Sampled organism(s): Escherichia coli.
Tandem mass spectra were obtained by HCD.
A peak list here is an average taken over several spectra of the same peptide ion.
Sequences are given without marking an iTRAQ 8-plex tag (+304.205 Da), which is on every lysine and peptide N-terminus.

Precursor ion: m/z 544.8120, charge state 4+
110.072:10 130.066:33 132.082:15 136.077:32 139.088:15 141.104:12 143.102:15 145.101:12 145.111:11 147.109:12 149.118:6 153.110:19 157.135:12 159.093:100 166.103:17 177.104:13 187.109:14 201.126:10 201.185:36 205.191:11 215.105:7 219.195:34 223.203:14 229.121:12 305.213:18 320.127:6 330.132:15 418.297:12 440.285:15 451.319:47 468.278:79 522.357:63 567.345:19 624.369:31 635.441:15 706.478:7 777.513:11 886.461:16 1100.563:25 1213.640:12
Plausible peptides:
- YVGFDVDLWAAIAK (99%)
Modifications: only the fixed ones | Molecular formula: C90[13C]14H158N22[15N]2O26 | Calculated mass: 2175.2189 Da | Bond coverage: 11 of 13 | Protein: Glutamine-binding periplasmic protein (glnH, P0AEQ3) | Position in protein: 46-59 | Protein's organism: Escherichia coli
Fragment matches: 451.319 = y1+ | 522.357 = y2+ | 635.441 = y3+ | 706.478 = y4+ | 777.513 = y5+ | 468.278 = b1+ | 567.345 = b2+ | 624.369 = b3+ | 886.461 = b5+ | 1100.563 = b7+ | 1213.640 = b8+ | 440.285 = a1+ | 187.109 = int. DV-CO | 201.126 = int. DL-CO | 215.105 = int. DV | 229.121 = int. DL | 320.127 = int. GFD | 330.132 = int. DVD | 136.077 = immonium Y | 159.093 = immonium W | 305.213 = intact tag